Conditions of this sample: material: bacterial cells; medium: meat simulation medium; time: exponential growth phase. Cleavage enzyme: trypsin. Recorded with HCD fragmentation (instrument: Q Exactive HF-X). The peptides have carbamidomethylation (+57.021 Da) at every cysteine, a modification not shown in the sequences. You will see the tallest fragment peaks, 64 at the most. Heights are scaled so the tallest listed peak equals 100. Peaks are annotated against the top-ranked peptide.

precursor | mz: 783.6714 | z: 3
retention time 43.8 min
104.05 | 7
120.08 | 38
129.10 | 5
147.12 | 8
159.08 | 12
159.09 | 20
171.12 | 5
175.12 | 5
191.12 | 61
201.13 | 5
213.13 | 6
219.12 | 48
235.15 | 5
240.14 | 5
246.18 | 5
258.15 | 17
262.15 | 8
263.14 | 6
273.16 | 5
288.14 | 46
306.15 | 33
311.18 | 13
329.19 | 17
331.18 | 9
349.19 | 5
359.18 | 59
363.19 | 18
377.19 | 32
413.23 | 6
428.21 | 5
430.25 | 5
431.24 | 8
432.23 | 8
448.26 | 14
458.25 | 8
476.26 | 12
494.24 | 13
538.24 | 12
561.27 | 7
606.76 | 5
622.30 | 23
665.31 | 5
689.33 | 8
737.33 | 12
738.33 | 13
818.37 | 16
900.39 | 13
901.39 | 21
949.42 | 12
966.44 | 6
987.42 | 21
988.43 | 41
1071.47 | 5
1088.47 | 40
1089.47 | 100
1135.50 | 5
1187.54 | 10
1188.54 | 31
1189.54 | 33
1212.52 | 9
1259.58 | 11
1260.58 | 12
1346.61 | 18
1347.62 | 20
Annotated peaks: y1 +R = 175.12, y3 +QE = 432.23, y4 +E = 561.27, y5 +Q = 689.33, b2 +IG = 171.12, b10 = 966.44, b12 +MD = 1212.52, b12²⁺ = 606.76, b10-NH3 = 949.42, immonium M = 104.05, immonium W = 159.09
ID: IGETHDGGAQMDWM(+15.99)DQEQER
Probability correct: 90%
Mods: oxidation on M14; Chemical formula: C94H141N29O38S2; Theoretical neutral mass: 2347.9434 Da; Error: +20.8 ppm; Matched intensity: 8%; Bonds covered: 7 of 19; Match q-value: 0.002; Order not fixed by the main ion series: I1-G2, E3-Q10, M11-D12, W13-D15, Q18-E19
Probably co-isolated: AFSAVTSYDGAMTDK, charge 2, m/z 782.36; its peaks: y1 = 147.12, b2 = 219.12, b3 = 306.15, y3 = 363.19, b4 = 377.19, b5 = 476.26, y4 = 494.24, y6 = 622.30, y7 = 737.33, y8 = 900.39, y9 = 987.42, y10 = 1088.47, y11 = 1187.54